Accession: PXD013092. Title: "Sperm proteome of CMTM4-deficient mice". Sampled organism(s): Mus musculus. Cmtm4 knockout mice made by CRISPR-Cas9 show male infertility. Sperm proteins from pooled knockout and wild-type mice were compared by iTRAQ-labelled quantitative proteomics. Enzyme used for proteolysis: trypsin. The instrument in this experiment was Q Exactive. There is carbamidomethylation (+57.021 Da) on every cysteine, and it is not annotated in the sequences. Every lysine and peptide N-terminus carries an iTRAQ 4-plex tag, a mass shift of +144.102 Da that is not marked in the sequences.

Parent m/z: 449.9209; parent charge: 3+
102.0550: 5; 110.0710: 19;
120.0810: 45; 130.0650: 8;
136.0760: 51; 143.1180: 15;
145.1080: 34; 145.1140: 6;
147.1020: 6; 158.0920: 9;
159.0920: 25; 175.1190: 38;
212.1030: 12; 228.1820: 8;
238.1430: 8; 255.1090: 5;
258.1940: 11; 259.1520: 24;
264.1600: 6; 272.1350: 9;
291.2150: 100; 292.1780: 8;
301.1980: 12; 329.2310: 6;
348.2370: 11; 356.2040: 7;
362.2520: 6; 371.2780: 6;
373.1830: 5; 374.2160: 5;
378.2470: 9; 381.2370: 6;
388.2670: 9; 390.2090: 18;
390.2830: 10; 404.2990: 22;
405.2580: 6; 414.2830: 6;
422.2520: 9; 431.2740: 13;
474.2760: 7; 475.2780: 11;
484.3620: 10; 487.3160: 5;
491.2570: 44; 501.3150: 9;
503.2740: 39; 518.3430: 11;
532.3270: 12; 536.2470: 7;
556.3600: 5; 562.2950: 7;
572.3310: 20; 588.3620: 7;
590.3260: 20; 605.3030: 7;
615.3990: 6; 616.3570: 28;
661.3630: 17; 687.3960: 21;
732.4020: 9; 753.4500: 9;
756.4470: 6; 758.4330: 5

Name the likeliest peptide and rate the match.
NPFLAAVTTNR (confidence 0.99)

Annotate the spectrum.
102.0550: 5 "?"; 110.0710: 19 "?";
120.0810: 45 "immonium F"; 130.0650: 8 "?";
136.0760: 51 "?"; 143.1180: 15 "?";
145.1080: 34 "whole tag"; 145.1140: 6 "?";
147.1020: 6 "?"; 158.0920: 9 "y1-NH3";
159.0920: 25 "?"; 175.1190: 38 "y1";
212.1030: 12 "?"; 228.1820: 8 "?";
238.1430: 8 "?"; 255.1090: 5 "?";
258.1940: 11 "?"; 259.1520: 24 "b1";
264.1600: 6 "?"; 272.1350: 9 "y2-NH3";
291.2150: 100 "?"; 292.1780: 8 "?";
301.1980: 12 "?"; 329.2310: 6 "?";
348.2370: 11 "?"; 356.2040: 7 "b2";
362.2520: 6 "?"; 371.2780: 6 "?";
373.1830: 5 "y3-NH3"; 374.2160: 5 "?";
378.2470: 9 "?"; 381.2370: 6 "?";
388.2670: 9 "?"; 390.2090: 18 "y3";
390.2830: 10 "?"; 404.2990: 22 "?";
405.2580: 6 "?"; 414.2830: 6 "?";
422.2520: 9 "?"; 431.2740: 13 "?";
474.2760: 7 "?"; 475.2780: 11 "a3";
484.3620: 10 "?"; 487.3160: 5 "?";
491.2570: 44 "y4"; 501.3150: 9 "?";
503.2740: 39 "b3"; 518.3430: 11 "?";
532.3270: 12 "?"; 536.2470: 7 "?";
556.3600: 5 "?"; 562.2950: 7 "?";
572.3310: 20 "?"; 588.3620: 7 "a4";
590.3260: 20 "y5"; 605.3030: 7 "?";
615.3990: 6 "?"; 616.3570: 28 "b4";
661.3630: 17 "y6"; 687.3960: 21 "b5";
732.4020: 9 "y7"; 753.4500: 9 "?";
756.4470: 6 "?"; 758.4330: 5 "b6"

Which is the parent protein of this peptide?
NADPH--cytochrome P450 reductase (Por, P37040), residues 280 to 290.

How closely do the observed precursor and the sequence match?
The deviation from the calculated m/z of 449.9216 is -1.5 ppm.

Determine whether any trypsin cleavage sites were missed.
It has none.